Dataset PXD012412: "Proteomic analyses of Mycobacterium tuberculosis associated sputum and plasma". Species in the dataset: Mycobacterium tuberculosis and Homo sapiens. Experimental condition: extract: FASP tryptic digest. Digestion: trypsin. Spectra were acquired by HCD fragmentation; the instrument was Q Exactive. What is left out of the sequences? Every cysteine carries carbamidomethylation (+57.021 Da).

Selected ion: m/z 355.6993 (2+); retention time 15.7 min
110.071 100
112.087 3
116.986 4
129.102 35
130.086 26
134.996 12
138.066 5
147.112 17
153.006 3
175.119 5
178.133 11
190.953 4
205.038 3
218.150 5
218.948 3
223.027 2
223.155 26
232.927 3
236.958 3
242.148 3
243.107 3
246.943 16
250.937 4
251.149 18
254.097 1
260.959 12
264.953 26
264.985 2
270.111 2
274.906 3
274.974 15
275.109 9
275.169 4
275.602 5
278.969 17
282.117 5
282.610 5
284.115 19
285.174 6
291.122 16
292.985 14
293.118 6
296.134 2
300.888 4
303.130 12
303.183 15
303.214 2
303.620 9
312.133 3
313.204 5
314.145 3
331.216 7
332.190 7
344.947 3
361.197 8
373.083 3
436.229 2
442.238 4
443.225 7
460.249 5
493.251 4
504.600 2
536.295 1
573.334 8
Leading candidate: HLQGGAK (prob. 0.99)
Modifications: none
Formula: C30H51N11O9
Monoisotopic mass: 709.3871 Da
Precursor error: -4.3 ppm
Explained intensity: 47%
Protein match: Glyceraldehyde-3-phosphate dehydrogenase (GAPDH, P04406)
Protein positions: 111-117
Precursor neutral mass: 709.384 Da
Specificity: one end was not made by the enzyme
Residues the ladder does not order: none
Fragment ions:
110.071	imm(H)
129.102	y1-H2O
130.086	y1-NH3
147.112	y1
218.150	y2
223.155	a2
243.107	internal-QGG
251.149	b2
275.169	y3
314.145	internal-QGGA
332.190	y4
361.197	b3-H2O
436.229	b4
443.225	y5-NH3
460.249	y5
493.251	b5
573.334	y6